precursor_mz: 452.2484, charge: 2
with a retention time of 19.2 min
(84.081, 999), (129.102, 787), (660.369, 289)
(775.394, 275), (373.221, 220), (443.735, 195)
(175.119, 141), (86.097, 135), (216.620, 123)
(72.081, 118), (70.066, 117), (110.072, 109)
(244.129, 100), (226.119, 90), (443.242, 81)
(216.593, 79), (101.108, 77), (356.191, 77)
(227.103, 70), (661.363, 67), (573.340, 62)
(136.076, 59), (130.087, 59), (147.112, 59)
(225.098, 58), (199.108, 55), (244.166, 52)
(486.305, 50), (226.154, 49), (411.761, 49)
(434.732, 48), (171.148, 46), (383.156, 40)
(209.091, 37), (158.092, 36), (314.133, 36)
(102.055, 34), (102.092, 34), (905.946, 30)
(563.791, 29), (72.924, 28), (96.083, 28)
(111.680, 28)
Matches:
#1 KDSSLPTR | confident, 99%
Elemental formula: C37H66N12O14 | Bonds covered: 6 of 7 | From protein: Protein PRRC2C (Prrc2c, Q3TLH4) | Protein positions: 1134-1141 | Precursor neutral mass: 902.482 Da
Annotation: 175.119: y1, 373.221: y3, 486.305: y4, 573.340: y5, 660.369: y6, 775.394: y7, 244.129: b2, 158.092: y1-NH3, 356.191: y3-NH3, 226.119: b2-H2O, 227.103: b2-NH3, 314.133: b3-NH3, 101.108: a1, 443.242: parent-H2O++, 443.735: parent-NH3++, 70.066: imm P, 84.081: imm K-NH3, 86.097: imm L/I

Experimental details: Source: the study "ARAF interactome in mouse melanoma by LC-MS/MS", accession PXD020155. Sample origin: Mus musculus. Recorded for this sample: strain: NRAS-mutated mouse melanoma cells; material: cultured melanoma cells; medium: HAM F-12 with 10% fetal bovine serum; extract: anti-ARAF immunoprecipitation, on-bead tryptic digest. The digestion used trypsin. Acquired on Q Exactive HF-X with HCD.